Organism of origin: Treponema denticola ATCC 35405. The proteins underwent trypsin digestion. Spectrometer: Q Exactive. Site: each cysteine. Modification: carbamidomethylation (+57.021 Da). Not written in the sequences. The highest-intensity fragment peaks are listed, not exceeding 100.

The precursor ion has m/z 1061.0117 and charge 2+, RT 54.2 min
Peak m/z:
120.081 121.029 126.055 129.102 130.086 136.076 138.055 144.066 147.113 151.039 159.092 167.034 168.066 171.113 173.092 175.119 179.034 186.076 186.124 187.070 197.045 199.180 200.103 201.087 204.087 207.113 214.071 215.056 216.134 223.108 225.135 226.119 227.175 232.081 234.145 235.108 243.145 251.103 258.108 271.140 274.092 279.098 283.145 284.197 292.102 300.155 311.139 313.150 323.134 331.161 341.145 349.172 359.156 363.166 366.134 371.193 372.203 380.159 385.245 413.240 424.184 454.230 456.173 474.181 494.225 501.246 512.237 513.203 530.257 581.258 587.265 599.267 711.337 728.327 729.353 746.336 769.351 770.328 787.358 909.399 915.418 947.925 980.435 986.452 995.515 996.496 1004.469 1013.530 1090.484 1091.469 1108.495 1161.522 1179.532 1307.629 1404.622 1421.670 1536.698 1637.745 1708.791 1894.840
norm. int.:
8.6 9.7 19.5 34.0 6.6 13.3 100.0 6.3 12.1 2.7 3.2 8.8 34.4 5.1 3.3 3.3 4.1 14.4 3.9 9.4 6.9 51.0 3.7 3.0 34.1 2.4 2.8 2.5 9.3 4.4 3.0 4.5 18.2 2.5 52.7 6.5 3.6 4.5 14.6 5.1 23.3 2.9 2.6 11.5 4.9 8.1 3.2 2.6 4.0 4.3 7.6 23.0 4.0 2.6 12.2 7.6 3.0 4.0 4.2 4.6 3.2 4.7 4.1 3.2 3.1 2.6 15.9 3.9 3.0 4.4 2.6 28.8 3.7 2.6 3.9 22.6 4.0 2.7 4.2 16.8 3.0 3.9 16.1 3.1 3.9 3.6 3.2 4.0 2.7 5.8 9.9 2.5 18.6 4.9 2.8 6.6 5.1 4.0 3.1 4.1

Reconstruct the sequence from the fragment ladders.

With m/z 1061.0117 and charge 2+, the precursor has a neutral mass of 2120.009 Da.

y ions read from the C-terminal end; the starting point is water plus a proton (19.018):
y1 147.113: +128.095 = K
y2 234.145: +87.032 = S
y3 349.172: +115.027 = D
y4 512.237: +163.065 = Y
y5 599.267: +87.030 = S
y6 746.336: +147.069 = F
y7 909.399: +163.063 = Y
y8 980.435: +71.036 = A
y9 1108.495: +128.060 = Q
y10 1179.532: +71.037 = A
y11 1307.629: +128.097 = K
y12 1421.670: +114.041 = N
y13 1536.698: +115.028 = D
y14 1637.745: +101.047 = T
y15 1708.791: +71.046 = A
y17 1894.840: +186.049 = a gap that may be A + D, or E + G (this step gives no order)
Interval from the last y ion to the full peptide (MH+): 226.18 = a mass that would fit L/I + L/I

The b ladder begins at 1.007 (a proton) and is read from the N-terminus:
b2 227.175: +226.168 = a mass that would fit L/I + L/I
b3 284.197: +57.022 = G
b4 413.240: +129.043 = E
b? 1013.530: +600.290 = a gap (residues unknown)

Result: [gap 226.168]GEATDNKAQAYFSYDSK, incomplete where a mass is shown.

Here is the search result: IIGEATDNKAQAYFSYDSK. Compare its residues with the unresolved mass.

226.168: II, 226.168 by calculation
Total: 2120.006 Da calculated, 2120.009 Da from the precursor.

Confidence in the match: 99%
Peaks accounted for:
m/z 234.145: y2
m/z 199.180: a2
m/z 129.102: y1-H2O
m/z 599.267: y5
m/z 349.172: y3
m/z 746.336: y6
m/z 1179.532: y10
m/z 227.175: b2
m/z 909.399: y7
m/z 980.435: y8
m/z 512.237: y4
m/z 258.108: int. GEA
m/z 136.076: immonium Y
m/z 147.113: y1
m/z 284.197: b3
m/z 1108.495: y9
m/z 187.070: int. GE
m/z 216.134: y2-H2O
m/z 120.081: immonium F
m/z 300.155: int. IGE
m/z 371.193: int. IGEA
m/z 130.086: y1-NH3
m/z 1421.670: y12
m/z 235.108: int. AY
m/z 1091.469: y9-NH3
m/z 171.113: int. IG
m/z 271.140: int. AQA
m/z 1536.698: y13
m/z 1307.629: y11
m/z 413.240: b4
m/z 251.103: int. SY
m/z 223.108: int. SY-CO
m/z 581.258: y5-H2O
m/z 331.161: y3-H2O
m/z 385.245: a4
m/z 1894.840: y17
m/z 1013.530: b10
m/z 359.156: int. GEAT
m/z 1637.745: y14
m/z 947.925: y17(2+)
m/z 995.515: b10-H2O
m/z 200.103: int. AQ
m/z 711.337: y12(2+)
m/z 243.145: int. NK
m/z 996.496: b10-NH3
m/z 173.092: int. AT
m/z 311.139: int. YF
m/z 1004.469: y18(2+)
m/z 1708.791: y15
m/z 494.225: y4-H2O
m/z 201.087: int. EA
m/z 279.098: int. YD
m/z 1090.484: y9-H2O
m/z 283.145: int. YF-CO
m/z 728.327: y6-H2O
m/z 363.166: int. QAY
m/z 1161.522: y10-H2O
m/z 207.113: int. AY-CO